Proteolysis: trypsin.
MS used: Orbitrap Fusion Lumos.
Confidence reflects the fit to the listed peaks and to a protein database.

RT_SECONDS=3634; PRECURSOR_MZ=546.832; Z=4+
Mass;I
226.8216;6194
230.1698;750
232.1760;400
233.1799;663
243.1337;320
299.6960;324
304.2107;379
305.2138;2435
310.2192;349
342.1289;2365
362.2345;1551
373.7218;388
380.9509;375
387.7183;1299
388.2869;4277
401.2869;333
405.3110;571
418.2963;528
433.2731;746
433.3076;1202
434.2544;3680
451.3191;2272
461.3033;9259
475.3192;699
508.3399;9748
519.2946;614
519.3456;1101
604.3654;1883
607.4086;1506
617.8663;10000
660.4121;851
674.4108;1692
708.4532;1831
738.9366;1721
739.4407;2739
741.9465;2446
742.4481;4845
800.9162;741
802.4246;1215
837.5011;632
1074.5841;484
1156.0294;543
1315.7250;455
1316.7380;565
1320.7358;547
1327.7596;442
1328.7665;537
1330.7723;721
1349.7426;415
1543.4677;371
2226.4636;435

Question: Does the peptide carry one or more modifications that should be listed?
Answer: Yes. Reportable: a TMTpro tag on the N-terminus, a TMTpro tag on K6 and a TMTpro tag on K12.

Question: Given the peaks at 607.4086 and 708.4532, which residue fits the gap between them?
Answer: The spacing comes out at 101.0446. That corresponds to threonine (T), residue mass 101.0477.

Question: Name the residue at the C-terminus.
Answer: Lysine (K).

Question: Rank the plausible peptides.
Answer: [TMTpro]-GVPEDK[TMTpro]LETVGK[TMTpro] (0.99)

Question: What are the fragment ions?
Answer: 243.1337 internal LE, 304.2107 y3++, 305.2138 whole tag, 342.1289 internal PED, 362.2345 b1, 433.3076 a2, 451.3191 y1, 461.3033 b2, 508.3399 y2, 607.4086 y3, 617.8663 b6++, 674.4108 b7++, 708.4532 y4, 738.9366 b8++, 739.4407 b8++ 13C, 802.4246 b5, 837.5011 y5, 1330.7723 b7-NH3